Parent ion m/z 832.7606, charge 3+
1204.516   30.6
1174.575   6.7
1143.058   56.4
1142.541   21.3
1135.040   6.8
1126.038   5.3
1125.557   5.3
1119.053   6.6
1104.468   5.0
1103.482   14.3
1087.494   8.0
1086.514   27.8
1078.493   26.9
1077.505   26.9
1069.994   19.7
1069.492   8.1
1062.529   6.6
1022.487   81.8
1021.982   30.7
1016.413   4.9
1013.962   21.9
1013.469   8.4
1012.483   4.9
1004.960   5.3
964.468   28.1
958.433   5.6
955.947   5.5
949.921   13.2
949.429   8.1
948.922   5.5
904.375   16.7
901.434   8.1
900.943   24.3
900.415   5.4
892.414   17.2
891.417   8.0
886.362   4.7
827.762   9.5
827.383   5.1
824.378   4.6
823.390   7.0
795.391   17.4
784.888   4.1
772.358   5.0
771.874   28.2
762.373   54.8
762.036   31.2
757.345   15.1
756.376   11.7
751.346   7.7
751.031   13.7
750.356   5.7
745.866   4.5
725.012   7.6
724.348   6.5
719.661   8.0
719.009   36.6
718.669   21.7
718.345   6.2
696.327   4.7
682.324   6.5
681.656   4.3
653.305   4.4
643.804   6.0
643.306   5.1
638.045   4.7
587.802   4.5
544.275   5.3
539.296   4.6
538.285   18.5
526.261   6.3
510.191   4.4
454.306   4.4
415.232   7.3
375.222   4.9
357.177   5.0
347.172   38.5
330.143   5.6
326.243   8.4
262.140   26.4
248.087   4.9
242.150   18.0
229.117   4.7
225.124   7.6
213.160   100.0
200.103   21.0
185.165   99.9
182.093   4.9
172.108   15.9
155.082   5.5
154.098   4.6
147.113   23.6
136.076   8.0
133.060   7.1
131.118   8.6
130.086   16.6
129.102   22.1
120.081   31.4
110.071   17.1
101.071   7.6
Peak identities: 147.113 y1 +K, 262.140 y2 +D, 375.222 y3 +I, 538.285 y4 +Y, 653.305 y5 +N(+0.98), 1174.575 y9, 587.802 y9²⁺, 718.345 y11²⁺ +FN, 900.943 y14²⁺ +HEV, 1021.982 y17²⁺ +NGA, 724.348 y18³⁺ +Q, 1142.541 y19²⁺ +L, 762.036 y19³⁺, 213.160 b2 +IV, 326.243 b3 +L, 454.306 b4 +Q, 129.102 y1-H2O, 130.086 y1-NH3, 823.390 y13-H2O²⁺, 892.414 y14-NH3²⁺, 955.947 y16-H2O²⁺, 1013.469 y17-NH3²⁺, 1077.505 y18-NH3²⁺, 185.165 a2, 101.071 immonium Q, 110.071 immonium H, 120.081 immonium F, 136.076 immonium Y, 762.373 y19³⁺ isotope
Possible sequences:
1. IVLQNGAHEVFNHREVN(+0.98)YIDK, 95%
Error: +1.7 ppm
Share of listed intensity explained: 43%
Protein: Quinone oxidoreductase (CRYZ, Q08257)
Location: 188-208
Order not fixed by the main ion series: I1-V2, N5-A7, H8-V10, F11-N12, H13-V16

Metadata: The origin of the sample is Homo sapiens. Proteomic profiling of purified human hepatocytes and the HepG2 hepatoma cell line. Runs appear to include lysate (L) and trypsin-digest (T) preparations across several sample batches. The sample: method: Q Exactive, LC-MS/MS. Protein digestion was performed with trypsin. Precursor fragmentation: HCD.